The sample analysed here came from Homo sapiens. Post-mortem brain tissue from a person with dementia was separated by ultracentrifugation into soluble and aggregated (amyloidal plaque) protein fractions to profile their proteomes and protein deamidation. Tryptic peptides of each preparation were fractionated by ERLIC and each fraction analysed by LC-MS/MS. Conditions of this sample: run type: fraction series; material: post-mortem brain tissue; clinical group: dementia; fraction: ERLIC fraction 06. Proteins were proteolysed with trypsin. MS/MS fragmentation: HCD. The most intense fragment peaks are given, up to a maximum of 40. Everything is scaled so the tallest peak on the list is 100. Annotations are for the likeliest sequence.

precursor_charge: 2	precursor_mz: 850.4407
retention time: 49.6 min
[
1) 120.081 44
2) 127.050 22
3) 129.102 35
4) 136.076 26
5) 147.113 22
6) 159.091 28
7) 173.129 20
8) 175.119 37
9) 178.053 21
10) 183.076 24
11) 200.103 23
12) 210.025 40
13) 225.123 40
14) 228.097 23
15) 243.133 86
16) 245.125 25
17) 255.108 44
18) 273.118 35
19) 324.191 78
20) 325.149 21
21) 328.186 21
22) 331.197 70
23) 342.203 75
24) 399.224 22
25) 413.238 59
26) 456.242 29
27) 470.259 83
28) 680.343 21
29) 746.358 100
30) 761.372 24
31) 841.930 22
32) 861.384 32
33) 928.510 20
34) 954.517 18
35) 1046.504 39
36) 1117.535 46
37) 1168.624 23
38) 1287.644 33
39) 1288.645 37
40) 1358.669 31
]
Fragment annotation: 175.119 (y(1)); 746.358 (y(6)); 861.384 (y(7)); 1046.504 (y(9)); 1117.535 (y(10)); 1287.644 (y(12)); 1358.669 (y(13)); 243.133 (b(2)); 342.203 (b(3)); 413.238 (b(4)); 470.259 (b(5)); 954.517 (b(10)); 245.125 (y(2)-NH3); 225.123 (b(2)-H2O); 324.191 (b(3)-H2O); 841.930 (parent-NH3^2+); 1288.645 (y(12) iso1)
Proposed sequence: [+42.0106]-VTVAGLAGKDPVQC[+57.0215]SR
Estimated confidence: almost certain, 99%
Formula: C71H122N22O24S; Explained intensity: 56%; Bonds covered: 9 of 15; Neutral mass: 1698.867 Da